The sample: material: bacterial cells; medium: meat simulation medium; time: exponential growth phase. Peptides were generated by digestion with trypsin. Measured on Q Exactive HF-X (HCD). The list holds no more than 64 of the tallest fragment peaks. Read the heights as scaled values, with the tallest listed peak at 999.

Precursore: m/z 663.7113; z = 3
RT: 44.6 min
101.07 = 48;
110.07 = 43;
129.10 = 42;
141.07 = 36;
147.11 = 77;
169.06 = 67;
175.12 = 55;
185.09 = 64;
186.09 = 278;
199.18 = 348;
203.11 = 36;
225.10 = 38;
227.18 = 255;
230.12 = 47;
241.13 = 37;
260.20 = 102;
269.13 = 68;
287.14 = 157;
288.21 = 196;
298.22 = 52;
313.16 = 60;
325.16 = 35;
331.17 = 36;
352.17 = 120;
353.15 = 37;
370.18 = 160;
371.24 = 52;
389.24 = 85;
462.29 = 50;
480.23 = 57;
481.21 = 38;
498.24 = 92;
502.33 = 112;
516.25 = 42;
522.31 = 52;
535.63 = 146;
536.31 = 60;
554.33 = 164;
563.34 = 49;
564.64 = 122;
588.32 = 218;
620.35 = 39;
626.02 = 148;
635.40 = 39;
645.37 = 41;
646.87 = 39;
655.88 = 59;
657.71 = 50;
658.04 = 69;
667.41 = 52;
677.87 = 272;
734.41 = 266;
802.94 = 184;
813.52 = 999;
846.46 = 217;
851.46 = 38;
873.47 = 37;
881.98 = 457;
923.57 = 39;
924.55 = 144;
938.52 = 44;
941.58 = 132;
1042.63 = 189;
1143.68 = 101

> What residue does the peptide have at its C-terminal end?
R (arginine).

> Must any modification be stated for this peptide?
The answer is no.

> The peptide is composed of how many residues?
Residue count: 18.

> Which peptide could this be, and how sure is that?
LLASHLGRPNGEVVEELR
Match probability: 0.99

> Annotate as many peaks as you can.
881.98: y(16)++ | 199.18: a(2) | 677.87: y(12)++ | 734.41: y(13)++ | 227.18: b(2) | 588.32: y(16)+++ | 846.46: y(15)++ | 288.21: y(2) | 802.94: y(14)++ | 626.02: y(17)+++ | 564.64: y(15)+++ | 658.04: prec-NH3+++ | 269.13: internal-PNG | 175.12: y(1) | 522.31: b(5) | 298.22: b(3) | 657.71: prec-H2O+++ | 938.52: y(17)++ | 110.07: immonium H | 645.37: y(5) | 635.40: b(6) | 851.46: b(16)++